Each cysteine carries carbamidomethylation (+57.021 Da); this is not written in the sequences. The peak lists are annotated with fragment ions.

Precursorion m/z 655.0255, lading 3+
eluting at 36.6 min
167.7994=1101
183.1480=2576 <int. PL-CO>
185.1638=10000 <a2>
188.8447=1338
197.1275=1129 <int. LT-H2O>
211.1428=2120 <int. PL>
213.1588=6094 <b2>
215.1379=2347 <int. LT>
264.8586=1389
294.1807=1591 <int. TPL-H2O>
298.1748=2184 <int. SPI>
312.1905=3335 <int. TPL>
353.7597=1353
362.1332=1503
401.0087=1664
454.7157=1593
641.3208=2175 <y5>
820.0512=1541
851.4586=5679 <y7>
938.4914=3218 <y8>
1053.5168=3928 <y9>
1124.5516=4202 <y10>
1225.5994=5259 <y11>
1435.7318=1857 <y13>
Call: IVLTTPLTADSPIN(deam)EHLK
ID confidence: 0.85
Not ruled out: none of these (0.15)
Formula: C88H147N21O29
Error: -6.5 ppm
Explained intensity: 83%
Bond coverage: 8 of 17
Protein: 4-hydroxyphenylpyruvate dioxygenase (Fjoh_0729, A5FM06)
Residues: 78-95
Protein's organism: Flavobacterium johnsoniae

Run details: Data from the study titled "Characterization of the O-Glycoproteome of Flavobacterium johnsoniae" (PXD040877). The sample was prepared from Flavobacterium johnsoniae UW101. Recorded for this sample: strain: UW101; material: soluble fraction; extract: SDS-PAGE gel bands, trypsin digest. Enzymatic digestion was performed using trypsin. Measurements were performed with Orbitrap Fusion Lumos as the instrument.